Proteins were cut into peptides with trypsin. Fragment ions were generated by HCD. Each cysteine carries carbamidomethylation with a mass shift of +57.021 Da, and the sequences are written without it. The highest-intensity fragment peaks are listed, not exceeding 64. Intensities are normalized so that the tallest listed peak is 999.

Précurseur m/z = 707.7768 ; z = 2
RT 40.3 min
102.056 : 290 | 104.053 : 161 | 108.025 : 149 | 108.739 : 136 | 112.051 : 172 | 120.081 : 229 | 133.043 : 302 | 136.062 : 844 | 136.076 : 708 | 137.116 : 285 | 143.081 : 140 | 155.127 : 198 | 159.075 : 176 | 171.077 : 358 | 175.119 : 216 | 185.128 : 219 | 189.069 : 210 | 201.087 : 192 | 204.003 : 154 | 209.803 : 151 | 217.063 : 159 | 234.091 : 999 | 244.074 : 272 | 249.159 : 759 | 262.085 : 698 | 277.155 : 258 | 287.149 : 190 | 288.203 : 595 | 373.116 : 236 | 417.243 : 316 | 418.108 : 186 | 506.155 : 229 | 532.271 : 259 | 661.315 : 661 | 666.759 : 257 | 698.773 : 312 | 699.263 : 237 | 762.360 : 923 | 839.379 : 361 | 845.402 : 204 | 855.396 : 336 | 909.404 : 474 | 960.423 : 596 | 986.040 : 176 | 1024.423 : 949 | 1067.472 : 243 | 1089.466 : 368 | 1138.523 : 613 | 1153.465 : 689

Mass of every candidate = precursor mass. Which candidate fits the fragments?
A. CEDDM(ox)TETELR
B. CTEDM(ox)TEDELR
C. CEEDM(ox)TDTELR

Best fit: B
Tally of matched b and y ions: 3 for A, 11 for B and 3 for C.

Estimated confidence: confident
Assigned peaks: 102.056 is imm E, 104.053 is imm M, 133.043 is a1, 175.119 is y1, 234.091 is a2, 244.074 is b2-H2O, 262.085 is b2, 288.203 is y2, 373.116 is b3-H2O, 417.243 is y3, 506.155 is b4, 532.271 is y4, 661.315 is y5, 698.773 is precursor-H2O++, 699.263 is precursor-NH3++, 762.360 is y6, 845.402 is y7-CH4SO, 909.404 is y7, 960.423 is y8-CH4SO, 1024.423 is y8, 1089.466 is y9-CH4SO, 1153.465 is y9